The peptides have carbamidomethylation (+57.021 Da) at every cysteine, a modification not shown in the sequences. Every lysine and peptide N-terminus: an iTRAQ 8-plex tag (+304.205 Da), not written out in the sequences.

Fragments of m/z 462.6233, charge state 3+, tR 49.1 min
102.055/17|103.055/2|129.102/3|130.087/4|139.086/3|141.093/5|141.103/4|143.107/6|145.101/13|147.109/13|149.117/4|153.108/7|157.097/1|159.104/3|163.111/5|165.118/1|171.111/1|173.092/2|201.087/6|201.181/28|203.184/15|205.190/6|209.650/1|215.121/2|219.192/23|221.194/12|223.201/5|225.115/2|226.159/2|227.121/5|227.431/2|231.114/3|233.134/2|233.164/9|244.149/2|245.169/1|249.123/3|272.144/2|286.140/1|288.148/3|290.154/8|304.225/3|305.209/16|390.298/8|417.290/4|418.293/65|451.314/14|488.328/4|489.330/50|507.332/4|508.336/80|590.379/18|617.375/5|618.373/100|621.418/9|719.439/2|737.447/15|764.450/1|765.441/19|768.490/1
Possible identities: {"LAEFIGK": "99%"}
Theoretical neutral mass: 1384.8540 Da
Matched intensity: 64%
Bonds covered: 6 of 6
Measured neutral mass: 1384.848 Da
Order not fixed by the main ion series: none
Peaks accounted for: b3+ (618.373), y2+ (508.336), b1+ (418.293), b2+ (489.330), b4+ (765.441), a3+ (590.379), imm(E) (102.055), intact tag (305.209), a4+ (737.447), y1+ (451.314), y3+ (621.418), a1+ (390.298), AE internal (201.087), AE-CO internal (173.092), y1++ (226.159), y4+ (768.490), IG internal (171.111)

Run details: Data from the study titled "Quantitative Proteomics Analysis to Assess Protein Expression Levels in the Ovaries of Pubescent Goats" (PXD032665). Sample: Capra hircus. Sample conditions: strain: Anhui white goat; material: ovary; itraq mix: prepubertal and pubertal ovaries. enzyme=trypsin. The spectra were recorded on Q Exactive HF.